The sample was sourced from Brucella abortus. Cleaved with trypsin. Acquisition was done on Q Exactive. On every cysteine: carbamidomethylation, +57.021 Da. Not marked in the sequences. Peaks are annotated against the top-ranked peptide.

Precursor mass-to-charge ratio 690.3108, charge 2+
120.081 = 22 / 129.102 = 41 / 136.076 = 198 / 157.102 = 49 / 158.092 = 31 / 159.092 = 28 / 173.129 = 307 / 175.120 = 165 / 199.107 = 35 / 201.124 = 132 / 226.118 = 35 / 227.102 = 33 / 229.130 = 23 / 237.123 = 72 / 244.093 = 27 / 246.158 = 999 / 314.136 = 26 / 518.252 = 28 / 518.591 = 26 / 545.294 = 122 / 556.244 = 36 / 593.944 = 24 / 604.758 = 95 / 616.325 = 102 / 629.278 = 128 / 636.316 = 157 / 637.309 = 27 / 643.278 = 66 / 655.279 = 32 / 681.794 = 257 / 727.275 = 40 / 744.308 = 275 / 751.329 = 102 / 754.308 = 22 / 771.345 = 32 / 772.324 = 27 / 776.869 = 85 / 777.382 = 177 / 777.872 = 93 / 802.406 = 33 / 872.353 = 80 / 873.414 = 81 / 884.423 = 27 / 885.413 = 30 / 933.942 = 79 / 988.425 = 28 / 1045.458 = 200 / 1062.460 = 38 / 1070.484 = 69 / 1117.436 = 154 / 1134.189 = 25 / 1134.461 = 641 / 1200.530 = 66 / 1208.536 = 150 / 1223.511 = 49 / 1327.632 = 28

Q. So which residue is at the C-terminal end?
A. R, that is, arginine.

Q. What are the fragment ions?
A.
immonium F	120.08
y1-NH3	158.09
immonium W	159.09
y1	175.12
y2-NH3	229.13
int. DQ	244.09
y2	246.16
b5	629.28
y5	636.32
precursor-NH3++	681.79
b6-NH3	727.28
b6	744.31
y6	751.33
b7	872.35
b9-NH3	1117.44
b9	1134.46
y10	1223.51

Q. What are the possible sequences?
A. RGNWDDQFDAR (99%)

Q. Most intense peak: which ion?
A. The peak at m/z 246.158 belongs to y2, i.e. the last 2 residues (AR), charge 1+.

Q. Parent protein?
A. Peptidoglycan-binding protein, hypothetical (BruAb1_0779, Q57DY7), residues 53 to 63.

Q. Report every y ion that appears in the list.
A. y1, y2, y5, y6 and y10.